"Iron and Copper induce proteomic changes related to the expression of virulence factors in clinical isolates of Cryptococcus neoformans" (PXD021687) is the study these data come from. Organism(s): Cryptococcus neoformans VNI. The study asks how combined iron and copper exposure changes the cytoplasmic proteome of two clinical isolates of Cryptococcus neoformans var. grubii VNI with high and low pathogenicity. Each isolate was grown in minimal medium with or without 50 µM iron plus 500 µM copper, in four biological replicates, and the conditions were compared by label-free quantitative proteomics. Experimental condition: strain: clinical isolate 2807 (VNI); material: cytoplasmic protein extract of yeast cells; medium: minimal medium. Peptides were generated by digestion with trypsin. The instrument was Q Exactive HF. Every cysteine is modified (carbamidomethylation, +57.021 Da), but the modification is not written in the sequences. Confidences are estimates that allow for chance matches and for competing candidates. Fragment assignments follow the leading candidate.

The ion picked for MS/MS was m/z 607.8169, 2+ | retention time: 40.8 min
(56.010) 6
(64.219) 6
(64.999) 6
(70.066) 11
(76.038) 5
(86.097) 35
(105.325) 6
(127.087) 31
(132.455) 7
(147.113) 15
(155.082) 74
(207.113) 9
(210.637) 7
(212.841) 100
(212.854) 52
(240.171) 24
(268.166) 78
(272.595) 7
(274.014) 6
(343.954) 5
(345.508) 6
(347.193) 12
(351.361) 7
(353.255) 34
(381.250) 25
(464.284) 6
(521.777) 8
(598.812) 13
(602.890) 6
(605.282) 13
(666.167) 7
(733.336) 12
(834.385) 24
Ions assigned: 147.113 = y1+, 347.193 = y3+, 605.282 = y5+, 733.336 = y6+, 834.385 = y7+, 155.082 = b2+, 268.166 = b3+, 381.250 = b4+, 521.777 = y9-H2O++, 464.284 = b5-H2O+, 127.087 = a2+, 240.171 = a3+, 353.255 = a4+, 598.812 = p-H2O++, 70.066 = Imm-P, 86.097 = Imm-L/I
Candidate peptides:
- GPLLTQEEAEK	confident
Formula: C52H87N13O20; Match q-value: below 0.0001; Observed mass: 1213.619 Da; Order not shown by the fragments: G1-P2, A9-E10